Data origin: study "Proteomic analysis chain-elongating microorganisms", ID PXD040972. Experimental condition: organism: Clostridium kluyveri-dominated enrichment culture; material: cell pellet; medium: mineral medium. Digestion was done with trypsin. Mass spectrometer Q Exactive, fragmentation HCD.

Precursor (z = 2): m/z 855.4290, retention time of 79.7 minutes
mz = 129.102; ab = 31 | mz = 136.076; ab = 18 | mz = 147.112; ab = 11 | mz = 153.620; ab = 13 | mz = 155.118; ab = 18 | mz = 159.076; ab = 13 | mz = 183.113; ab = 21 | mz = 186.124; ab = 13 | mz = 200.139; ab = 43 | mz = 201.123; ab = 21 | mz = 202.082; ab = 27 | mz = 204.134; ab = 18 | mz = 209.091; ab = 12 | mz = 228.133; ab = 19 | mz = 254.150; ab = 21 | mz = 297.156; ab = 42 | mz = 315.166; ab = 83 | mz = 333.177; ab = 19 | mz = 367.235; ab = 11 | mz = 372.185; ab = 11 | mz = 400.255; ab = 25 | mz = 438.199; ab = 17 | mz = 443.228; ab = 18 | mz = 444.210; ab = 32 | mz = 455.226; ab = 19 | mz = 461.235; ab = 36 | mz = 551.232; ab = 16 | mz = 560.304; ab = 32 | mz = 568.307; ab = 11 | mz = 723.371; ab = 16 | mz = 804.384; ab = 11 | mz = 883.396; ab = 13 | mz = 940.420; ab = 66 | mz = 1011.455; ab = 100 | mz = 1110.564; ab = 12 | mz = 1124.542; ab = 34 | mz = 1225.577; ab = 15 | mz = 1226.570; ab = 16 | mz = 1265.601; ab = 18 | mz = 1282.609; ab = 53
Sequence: ISNIGTIAGC(cam)YVQEGK, high, 99%
Mods: carbamidomethylation on C10
Calculated mass: 1708.8454 Da
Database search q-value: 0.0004
Precursor neutral mass: 1708.843 Da
Peak annotations: 1011.455: y9 | 315.166: b3 | 940.420: y8 | 1282.609: y12 | 200.139: int(NI-CO) | 297.156: b3-H2O | 461.235: y4 | 1124.542: y10 | 560.304: y5 | 444.210: y4-NH3 | 129.102: y1-H2O | 202.082: int(SN) | 183.113: b2-H2O | 201.123: b2 | 333.177: y3 | 228.133: int(NI) | 136.076: imm. Y | 204.134: y2 | 443.228: y4-H2O | 1226.570: y11 isotope | 723.371: y6 | 551.232: int(C(cam)YVQ) | 1225.577: y11 | 159.076: int(GT) | 186.124: y2-H2O | 883.396: y7 | 568.307: b6-H2O | 372.185: int(SNIG) | 147.112: y1